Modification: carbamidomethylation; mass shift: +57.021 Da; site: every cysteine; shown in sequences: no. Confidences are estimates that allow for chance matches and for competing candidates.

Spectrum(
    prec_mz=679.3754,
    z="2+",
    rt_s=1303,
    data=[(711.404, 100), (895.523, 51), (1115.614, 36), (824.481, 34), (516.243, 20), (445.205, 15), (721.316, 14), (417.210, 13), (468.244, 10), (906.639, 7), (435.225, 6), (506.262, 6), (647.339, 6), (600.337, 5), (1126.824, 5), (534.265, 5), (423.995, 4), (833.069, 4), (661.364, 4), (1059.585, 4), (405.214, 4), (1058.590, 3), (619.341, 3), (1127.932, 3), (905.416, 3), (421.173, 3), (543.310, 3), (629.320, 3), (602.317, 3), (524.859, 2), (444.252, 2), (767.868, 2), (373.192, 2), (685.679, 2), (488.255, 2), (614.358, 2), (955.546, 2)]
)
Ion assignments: 405.214: internal LGYA | 444.252: y4 | 445.205: b4-H2O | 468.244: internal PAVAE | 506.262: a5 | 516.243: b5-H2O | 534.265: b5 | 543.310: y5 | 614.358: y6 | 619.341: a6 | 629.320: b6-H2O | 647.339: b6 | 711.404: y7 | 824.481: y8 | 895.523: y9 | 1058.590: y10 | 1059.585: y10 13C | 1115.614: y11
Hits:
* ELGYALPAVAEPK: 99%
Modified residues: none | Precursor mass error: +5.4 ppm | Intensity explained: 78% | Bonds covered: 8 of 12 | Order taken from the database: E1-L2, A10-K13

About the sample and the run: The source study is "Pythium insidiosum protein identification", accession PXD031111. The sample under study is from Pythium sp. PV So7. The study profiles the secreted/extracellular proteome (secretome) of the human and animal pathogenic oomycete Pythium insidiosum, strain Pi-S, a clinical isolate. Cell-free culture filtrates from cultures grown at ambient (25 °C) and body (37 °C) temperature were analysed in duplicate to find temperature-responsive secreted proteins. The sample: strain: Pi-S; material: cell-free culture filtrate; medium: Sabouraud dextrose broth; time: 7 days; treatment: 25 °C (ambient temperature). Digestion of the proteins employed trypsin. Instrument | Bruker Daltonics micrOTOF series.